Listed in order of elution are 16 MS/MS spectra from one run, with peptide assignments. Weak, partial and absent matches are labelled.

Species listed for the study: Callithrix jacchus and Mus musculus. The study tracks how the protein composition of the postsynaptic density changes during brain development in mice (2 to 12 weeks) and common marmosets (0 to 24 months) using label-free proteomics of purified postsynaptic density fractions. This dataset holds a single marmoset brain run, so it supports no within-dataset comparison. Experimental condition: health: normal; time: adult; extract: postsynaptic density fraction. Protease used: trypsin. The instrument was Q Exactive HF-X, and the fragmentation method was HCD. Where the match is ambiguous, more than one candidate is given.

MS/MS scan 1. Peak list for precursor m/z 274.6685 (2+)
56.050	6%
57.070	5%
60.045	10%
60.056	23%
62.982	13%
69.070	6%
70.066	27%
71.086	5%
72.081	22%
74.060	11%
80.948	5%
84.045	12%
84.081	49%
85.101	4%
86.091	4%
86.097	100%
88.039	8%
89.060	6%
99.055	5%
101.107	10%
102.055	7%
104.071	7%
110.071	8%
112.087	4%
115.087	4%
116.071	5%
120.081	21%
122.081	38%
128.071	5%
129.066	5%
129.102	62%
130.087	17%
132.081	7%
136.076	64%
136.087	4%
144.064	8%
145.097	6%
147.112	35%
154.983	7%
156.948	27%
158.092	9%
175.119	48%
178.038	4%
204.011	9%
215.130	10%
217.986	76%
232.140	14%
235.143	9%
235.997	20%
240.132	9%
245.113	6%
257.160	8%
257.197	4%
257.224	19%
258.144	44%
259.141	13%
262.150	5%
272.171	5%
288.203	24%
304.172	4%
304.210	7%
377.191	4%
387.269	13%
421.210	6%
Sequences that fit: no peptide assigned

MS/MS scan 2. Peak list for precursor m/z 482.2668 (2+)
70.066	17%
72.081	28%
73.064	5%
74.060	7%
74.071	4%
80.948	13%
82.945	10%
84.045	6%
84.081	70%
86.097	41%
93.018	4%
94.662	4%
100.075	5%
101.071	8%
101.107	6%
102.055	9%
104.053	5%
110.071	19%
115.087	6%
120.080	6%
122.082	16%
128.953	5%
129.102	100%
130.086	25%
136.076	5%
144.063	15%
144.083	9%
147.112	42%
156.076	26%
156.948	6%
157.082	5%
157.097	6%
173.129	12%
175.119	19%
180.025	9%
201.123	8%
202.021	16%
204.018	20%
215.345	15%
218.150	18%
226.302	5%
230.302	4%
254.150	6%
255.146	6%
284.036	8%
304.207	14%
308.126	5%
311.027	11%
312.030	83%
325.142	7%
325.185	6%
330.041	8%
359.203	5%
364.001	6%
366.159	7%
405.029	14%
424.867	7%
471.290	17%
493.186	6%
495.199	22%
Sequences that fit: none found

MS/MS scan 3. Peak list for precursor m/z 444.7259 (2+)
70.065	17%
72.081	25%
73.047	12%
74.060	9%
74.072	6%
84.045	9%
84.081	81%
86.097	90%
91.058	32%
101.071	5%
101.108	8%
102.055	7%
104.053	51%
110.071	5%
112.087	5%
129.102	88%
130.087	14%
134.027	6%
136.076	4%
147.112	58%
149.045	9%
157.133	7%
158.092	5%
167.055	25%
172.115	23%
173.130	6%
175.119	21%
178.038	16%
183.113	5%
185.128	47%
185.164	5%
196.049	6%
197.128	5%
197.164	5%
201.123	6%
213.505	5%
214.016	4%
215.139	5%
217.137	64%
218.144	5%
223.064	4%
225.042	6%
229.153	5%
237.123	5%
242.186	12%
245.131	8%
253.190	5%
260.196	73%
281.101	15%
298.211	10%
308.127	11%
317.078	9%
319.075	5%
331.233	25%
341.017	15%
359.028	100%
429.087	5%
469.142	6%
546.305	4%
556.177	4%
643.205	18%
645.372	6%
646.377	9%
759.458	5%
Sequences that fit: unassigned

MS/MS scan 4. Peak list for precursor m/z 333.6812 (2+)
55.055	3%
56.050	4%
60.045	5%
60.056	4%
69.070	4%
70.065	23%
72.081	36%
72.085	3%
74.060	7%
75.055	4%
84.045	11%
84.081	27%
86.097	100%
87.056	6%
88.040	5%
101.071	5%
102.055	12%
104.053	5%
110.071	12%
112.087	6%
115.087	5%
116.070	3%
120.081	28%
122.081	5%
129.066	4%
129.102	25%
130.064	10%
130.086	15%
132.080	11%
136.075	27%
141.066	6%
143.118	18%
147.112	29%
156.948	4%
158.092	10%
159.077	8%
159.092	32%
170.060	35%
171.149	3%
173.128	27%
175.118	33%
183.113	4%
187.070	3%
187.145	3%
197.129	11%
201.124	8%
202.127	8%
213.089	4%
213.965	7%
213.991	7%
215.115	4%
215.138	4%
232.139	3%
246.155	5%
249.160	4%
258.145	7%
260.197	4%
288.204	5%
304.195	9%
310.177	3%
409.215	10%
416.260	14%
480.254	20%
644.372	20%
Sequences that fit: no confident match

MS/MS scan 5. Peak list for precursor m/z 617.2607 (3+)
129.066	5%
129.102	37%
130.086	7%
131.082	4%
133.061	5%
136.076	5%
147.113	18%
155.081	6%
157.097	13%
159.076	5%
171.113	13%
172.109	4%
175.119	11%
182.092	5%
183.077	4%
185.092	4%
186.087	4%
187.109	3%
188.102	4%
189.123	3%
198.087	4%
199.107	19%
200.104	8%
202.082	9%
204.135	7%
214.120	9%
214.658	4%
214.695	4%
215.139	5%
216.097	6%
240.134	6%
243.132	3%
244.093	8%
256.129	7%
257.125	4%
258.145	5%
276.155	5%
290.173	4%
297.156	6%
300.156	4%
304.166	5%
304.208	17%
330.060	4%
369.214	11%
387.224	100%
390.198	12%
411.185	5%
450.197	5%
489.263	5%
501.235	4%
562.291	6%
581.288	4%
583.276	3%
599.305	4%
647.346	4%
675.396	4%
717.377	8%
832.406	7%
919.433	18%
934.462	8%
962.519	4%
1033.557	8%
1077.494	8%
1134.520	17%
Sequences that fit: none found
Some peaks fit a peptide that may have been co-isolated: VGGTSDVEVNEK (2+, m/z 617.30): y1 147.113, b2 157.097, b3 214.120, y2 276.155, y3 390.198, y6 717.377, y7 832.406, y8 919.433, y11 1134.520

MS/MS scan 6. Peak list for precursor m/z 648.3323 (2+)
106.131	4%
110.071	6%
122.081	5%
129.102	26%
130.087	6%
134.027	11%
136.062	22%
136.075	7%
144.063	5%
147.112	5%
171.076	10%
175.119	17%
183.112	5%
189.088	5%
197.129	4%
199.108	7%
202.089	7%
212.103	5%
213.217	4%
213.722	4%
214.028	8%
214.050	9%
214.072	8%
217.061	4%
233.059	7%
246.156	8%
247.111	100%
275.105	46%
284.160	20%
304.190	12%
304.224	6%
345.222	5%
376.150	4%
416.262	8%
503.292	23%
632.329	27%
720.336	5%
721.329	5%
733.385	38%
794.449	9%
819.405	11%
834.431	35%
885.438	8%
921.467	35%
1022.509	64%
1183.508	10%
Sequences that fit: unknown
Some peaks fit a peptide that may have been co-isolated: LC(+58.01)TSTTESAVAR (2+, m/z 648.81): y1 175.119, y2 246.156, b2 275.105, y3 345.222, y4 416.262, y5 503.292, y7 733.385, y8 834.431, y9 921.467, y10 1022.509

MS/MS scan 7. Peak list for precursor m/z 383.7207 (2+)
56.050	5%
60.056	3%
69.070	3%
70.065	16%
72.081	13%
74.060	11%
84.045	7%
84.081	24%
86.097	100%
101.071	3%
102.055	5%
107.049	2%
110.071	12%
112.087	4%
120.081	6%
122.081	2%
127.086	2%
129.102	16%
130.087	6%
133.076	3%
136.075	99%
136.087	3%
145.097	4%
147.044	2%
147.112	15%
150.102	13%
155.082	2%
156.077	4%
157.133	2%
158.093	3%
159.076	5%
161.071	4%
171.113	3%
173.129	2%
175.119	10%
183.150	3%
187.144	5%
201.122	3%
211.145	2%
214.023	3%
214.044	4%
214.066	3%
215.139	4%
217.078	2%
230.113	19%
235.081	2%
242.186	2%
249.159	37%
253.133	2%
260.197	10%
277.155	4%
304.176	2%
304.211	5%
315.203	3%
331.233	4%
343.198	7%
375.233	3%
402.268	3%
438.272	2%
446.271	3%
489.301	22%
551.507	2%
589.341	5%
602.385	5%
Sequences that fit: unidentified

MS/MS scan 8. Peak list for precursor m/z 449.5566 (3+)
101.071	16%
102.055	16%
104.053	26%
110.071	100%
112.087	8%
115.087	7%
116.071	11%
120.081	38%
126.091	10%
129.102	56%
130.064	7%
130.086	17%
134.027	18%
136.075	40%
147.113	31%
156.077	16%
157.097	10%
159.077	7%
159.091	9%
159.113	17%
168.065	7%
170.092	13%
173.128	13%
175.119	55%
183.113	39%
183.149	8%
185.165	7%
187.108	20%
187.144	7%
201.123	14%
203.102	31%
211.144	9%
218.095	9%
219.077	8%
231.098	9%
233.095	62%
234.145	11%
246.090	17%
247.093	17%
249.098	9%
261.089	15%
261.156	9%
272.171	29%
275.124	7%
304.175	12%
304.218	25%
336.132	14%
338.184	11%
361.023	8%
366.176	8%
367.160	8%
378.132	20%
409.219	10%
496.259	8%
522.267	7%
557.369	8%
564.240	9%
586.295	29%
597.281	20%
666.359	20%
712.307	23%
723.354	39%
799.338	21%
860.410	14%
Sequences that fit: not identified

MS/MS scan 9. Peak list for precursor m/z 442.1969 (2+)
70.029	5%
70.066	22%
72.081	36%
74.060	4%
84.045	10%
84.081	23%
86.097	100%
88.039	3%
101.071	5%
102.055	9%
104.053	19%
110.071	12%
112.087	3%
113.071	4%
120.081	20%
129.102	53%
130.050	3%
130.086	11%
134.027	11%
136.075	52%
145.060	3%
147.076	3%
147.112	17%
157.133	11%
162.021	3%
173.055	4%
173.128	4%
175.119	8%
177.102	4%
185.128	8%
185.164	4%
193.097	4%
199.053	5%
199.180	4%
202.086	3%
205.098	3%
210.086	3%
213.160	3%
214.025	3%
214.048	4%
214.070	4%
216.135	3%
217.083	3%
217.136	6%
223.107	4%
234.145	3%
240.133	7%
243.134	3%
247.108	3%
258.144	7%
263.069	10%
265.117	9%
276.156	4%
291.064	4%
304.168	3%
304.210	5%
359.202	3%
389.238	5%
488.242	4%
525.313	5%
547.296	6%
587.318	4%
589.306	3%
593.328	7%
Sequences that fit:
  C(+58.01)EGFLEK, probability 25%
  another sequence or form, probability 75%
Assigned peaks:
70.029	5% [unassigned]
70.066	22% [unassigned]
72.081	36% [unassigned]
74.060	4% [unassigned]
84.045	10% [immonium E-H2O]
84.081	23% [immonium K-NH3]
86.097	100% [immonium L/I]
88.039	3% [unassigned]
101.071	5% [unassigned]
102.055	9% [immonium E]
104.053	19% [unassigned]
110.071	12% [unassigned]
112.087	3% [unassigned]
113.071	4% [unassigned]
120.081	20% [immonium F]
129.102	53% [y1-H2O]
130.050	3% [unassigned]
130.086	11% [y1-NH3]
134.027	11% [a1]
136.075	52% [unassigned]
145.060	3% [unassigned]
147.076	3% [unassigned]
147.112	17% [y1]
157.133	11% [unassigned]
162.021	3% [unassigned]
173.055	4% [unassigned]
173.128	4% [unassigned]
175.119	8% [unassigned]
177.102	4% [unassigned]
185.128	8% [unassigned]
185.164	4% [unassigned]
193.097	4% [unassigned]
199.053	5% [unassigned]
199.180	4% [unassigned]
202.086	3% [unassigned]
205.098	3% [unassigned]
210.086	3% [unassigned]
213.160	3% [unassigned]
214.025	3% [unassigned]
214.048	4% [unassigned]
214.070	4% [unassigned]
216.135	3% [unassigned]
217.083	3% [unassigned]
217.136	6% [unassigned]
223.107	4% [unassigned]
234.145	3% [unassigned]
240.133	7% [unassigned]
243.134	3% [unassigned]
247.108	3% [unassigned]
258.144	7% [y2-H2O]
263.069	10% [a2]
265.117	9% [unassigned]
276.156	4% [y2]
291.064	4% [b2]
304.168	3% [unassigned]
304.210	5% [unassigned]
359.202	3% [unassigned]
389.238	5% [y3]
488.242	4% [unassigned]
525.313	5% [unassigned]
547.296	6% [unassigned]
587.318	4% [unassigned]
589.306	3% [unassigned]
593.328	7% [y5]

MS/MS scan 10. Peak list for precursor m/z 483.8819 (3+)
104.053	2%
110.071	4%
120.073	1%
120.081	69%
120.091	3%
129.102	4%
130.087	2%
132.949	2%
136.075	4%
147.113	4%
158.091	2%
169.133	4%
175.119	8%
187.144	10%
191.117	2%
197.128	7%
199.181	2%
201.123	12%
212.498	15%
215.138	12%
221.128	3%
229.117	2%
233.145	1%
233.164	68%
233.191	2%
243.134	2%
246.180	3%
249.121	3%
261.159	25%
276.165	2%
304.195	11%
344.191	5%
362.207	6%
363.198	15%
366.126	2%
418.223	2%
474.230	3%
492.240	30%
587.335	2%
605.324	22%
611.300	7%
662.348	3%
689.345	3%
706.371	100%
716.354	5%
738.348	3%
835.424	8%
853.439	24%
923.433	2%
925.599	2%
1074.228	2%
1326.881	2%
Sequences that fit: none found

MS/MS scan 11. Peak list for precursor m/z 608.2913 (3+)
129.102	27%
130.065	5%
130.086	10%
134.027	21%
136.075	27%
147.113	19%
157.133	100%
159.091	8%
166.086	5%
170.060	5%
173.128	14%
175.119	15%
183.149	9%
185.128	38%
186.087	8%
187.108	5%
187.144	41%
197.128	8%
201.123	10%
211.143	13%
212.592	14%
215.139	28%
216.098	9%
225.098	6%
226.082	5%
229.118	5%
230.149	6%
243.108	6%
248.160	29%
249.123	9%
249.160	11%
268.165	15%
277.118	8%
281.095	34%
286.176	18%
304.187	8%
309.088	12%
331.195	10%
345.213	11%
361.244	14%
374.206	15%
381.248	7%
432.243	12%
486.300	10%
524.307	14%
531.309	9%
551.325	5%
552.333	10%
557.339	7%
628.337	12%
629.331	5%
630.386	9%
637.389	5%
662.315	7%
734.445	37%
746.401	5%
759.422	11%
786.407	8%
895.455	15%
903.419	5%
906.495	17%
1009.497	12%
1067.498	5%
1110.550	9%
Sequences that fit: not identified

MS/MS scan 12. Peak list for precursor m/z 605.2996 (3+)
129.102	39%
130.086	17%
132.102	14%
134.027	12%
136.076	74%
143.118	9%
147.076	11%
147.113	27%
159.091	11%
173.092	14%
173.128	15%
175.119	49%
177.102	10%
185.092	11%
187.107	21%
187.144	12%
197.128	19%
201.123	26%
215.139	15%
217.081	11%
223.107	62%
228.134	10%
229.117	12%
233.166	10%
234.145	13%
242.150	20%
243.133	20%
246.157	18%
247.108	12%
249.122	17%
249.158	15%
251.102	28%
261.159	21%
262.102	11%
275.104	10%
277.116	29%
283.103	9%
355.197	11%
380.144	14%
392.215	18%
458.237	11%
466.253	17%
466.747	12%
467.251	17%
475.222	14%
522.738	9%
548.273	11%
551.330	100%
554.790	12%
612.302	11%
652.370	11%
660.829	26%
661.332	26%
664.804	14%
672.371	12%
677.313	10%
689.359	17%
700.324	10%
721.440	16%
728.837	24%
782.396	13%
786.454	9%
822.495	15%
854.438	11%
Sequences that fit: none found

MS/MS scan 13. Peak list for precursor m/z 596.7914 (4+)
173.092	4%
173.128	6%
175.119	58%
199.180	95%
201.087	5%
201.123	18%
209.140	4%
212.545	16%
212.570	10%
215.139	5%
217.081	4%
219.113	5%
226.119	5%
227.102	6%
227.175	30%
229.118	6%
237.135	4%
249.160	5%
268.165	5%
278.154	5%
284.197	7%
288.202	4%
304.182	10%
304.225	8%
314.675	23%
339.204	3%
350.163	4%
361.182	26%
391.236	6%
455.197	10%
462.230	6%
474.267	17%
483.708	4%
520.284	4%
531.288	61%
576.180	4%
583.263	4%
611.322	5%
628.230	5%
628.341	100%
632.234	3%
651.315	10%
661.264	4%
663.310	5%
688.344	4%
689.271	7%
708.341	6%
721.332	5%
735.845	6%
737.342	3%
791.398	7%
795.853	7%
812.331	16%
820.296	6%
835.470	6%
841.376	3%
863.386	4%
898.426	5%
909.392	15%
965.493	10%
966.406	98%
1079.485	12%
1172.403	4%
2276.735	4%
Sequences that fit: not identified

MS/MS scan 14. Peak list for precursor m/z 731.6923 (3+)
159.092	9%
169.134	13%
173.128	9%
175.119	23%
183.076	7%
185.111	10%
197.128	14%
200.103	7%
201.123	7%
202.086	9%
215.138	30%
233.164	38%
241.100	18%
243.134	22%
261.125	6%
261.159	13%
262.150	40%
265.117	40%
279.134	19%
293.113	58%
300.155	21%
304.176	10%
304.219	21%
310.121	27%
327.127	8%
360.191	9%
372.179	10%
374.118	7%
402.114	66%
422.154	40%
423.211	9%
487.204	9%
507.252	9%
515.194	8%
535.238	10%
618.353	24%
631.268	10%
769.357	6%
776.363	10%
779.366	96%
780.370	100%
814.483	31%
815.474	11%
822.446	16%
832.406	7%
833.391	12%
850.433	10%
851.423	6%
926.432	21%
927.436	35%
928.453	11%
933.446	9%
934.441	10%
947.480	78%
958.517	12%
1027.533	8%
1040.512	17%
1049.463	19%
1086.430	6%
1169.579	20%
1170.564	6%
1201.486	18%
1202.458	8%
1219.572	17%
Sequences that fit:
  AQDAGVYQC(+58.01)LASNPVGTVVSR, probability 65%
  another sequence or form, probability 35%
Assigned peaks:
159.092	9% [unassigned]
169.134	13% [unassigned]
173.128	9% [unassigned]
175.119	23% [y1]
183.076	7% [b2-NH3]
185.111	10% [unassigned]
197.128	14% [unassigned]
200.103	7% [b2]
201.123	7% [unassigned]
202.086	9% [unassigned]
215.138	30% [unassigned]
233.164	38% [unassigned]
241.100	18% [unassigned]
243.134	22% [unassigned]
261.125	6% [unassigned]
261.159	13% [unassigned]
262.150	40% [y2]
265.117	40% [unassigned]
279.134	19% [unassigned]
293.113	58% [unassigned]
300.155	21% [unassigned]
304.176	10% [unassigned]
304.219	21% [unassigned]
310.121	27% [unassigned]
327.127	8% [unassigned]
360.191	9% [unassigned]
372.179	10% [unassigned]
374.118	7% [unassigned]
402.114	66% [unassigned]
422.154	40% [unassigned]
423.211	9% [unassigned]
487.204	9% [unassigned]
507.252	9% [unassigned]
515.194	8% [unassigned]
535.238	10% [unassigned]
618.353	24% [y6]
631.268	10% [unassigned]
769.357	6% [unassigned]
776.363	10% [unassigned]
779.366	96% [unassigned]
780.370	100% [unassigned]
814.483	31% [y8]
815.474	11% [unassigned]
822.446	16% [unassigned]
832.406	7% [unassigned]
833.391	12% [b8]
850.433	10% [unassigned]
851.423	6% [unassigned]
926.432	21% [unassigned]
927.436	35% [unassigned]
928.453	11% [unassigned]
933.446	9% [unassigned]
934.441	10% [unassigned]
947.480	78% [unassigned]
958.517	12% [unassigned]
1027.533	8% [unassigned]
1040.512	17% [unassigned]
1049.463	19% [unassigned]
1086.430	6% [unassigned]
1169.579	20% [unassigned]
1170.564	6% [unassigned]
1201.486	18% [unassigned]
1202.458	8% [unassigned]
1219.572	17% [unassigned]
Probable co-eluting peptide: YEELFPAFSDSR (2+, m/z 730.83): b2 293.113, b3 422.154, b4 535.238, b6 779.366, y8 926.432

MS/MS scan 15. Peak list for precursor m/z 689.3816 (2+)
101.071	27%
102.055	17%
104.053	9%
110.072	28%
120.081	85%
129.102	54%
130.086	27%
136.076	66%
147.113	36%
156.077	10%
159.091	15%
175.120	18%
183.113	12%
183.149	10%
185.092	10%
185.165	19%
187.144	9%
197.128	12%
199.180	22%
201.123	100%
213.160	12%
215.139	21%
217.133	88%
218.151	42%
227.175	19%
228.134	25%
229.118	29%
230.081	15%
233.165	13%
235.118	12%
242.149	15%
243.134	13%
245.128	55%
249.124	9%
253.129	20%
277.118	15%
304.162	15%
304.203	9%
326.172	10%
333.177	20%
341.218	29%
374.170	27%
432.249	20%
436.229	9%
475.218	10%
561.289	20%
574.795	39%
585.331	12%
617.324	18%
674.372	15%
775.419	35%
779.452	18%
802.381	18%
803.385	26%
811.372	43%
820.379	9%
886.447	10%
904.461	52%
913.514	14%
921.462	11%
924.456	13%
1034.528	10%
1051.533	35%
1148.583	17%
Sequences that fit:
  VIQIIPYDFNR, probability 80%
  another sequence or form, probability 20%
Assigned peaks:
101.071	27% [immonium Q]
102.055	17% [unassigned]
104.053	9% [unassigned]
110.072	28% [unassigned]
120.081	85% [immonium F]
129.102	54% [unassigned]
130.086	27% [unassigned]
136.076	66% [immonium Y]
147.113	36% [unassigned]
156.077	10% [unassigned]
159.091	15% [unassigned]
175.120	18% [y1]
183.113	12% [unassigned]
183.149	10% [unassigned]
185.092	10% [unassigned]
185.165	19% [a2]
187.144	9% [unassigned]
197.128	12% [unassigned]
199.180	22% [unassigned]
201.123	100% [unassigned]
213.160	12% [b2]
215.139	21% [unassigned]
217.133	88% [unassigned]
218.151	42% [unassigned]
227.175	19% [unassigned]
228.134	25% [unassigned]
229.118	29% [unassigned]
230.081	15% [unassigned]
233.165	13% [unassigned]
235.118	12% [unassigned]
242.149	15% [unassigned]
243.134	13% [unassigned]
245.128	55% [unassigned]
249.124	9% [unassigned]
253.129	20% [unassigned]
277.118	15% [unassigned]
304.162	15% [unassigned]
304.203	9% [unassigned]
326.172	10% [unassigned]
333.177	20% [unassigned]
341.218	29% [b3]
374.170	27% [unassigned]
432.249	20% [unassigned]
436.229	9% [y3]
475.218	10% [unassigned]
561.289	20% [unassigned]
574.795	39% [y9-NH3++]
585.331	12% [unassigned]
617.324	18% [unassigned]
674.372	15% [unassigned]
775.419	35% [unassigned]
779.452	18% [unassigned]
802.381	18% [unassigned]
803.385	26% [unassigned]
811.372	43% [y6]
820.379	9% [unassigned]
886.447	10% [unassigned]
904.461	52% [unassigned]
913.514	14% [unassigned]
921.462	11% [unassigned]
924.456	13% [y7]
1034.528	10% [unassigned]
1051.533	35% [unassigned]
1148.583	17% [unassigned]
Probable co-eluting peptide: DLPFETLEVDAK (2+, m/z 688.85): y1 147.113, y2 218.151, b2 229.118, b3 326.172, y3 333.177, y5 561.289, y6 674.372, y7 775.419, y8 904.461, y9 1051.533, y10 1148.583

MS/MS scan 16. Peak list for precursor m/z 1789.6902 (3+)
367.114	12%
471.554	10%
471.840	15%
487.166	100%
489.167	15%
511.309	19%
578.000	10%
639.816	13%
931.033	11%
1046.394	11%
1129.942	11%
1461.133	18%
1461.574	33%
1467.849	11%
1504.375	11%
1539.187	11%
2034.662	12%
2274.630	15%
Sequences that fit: no confident match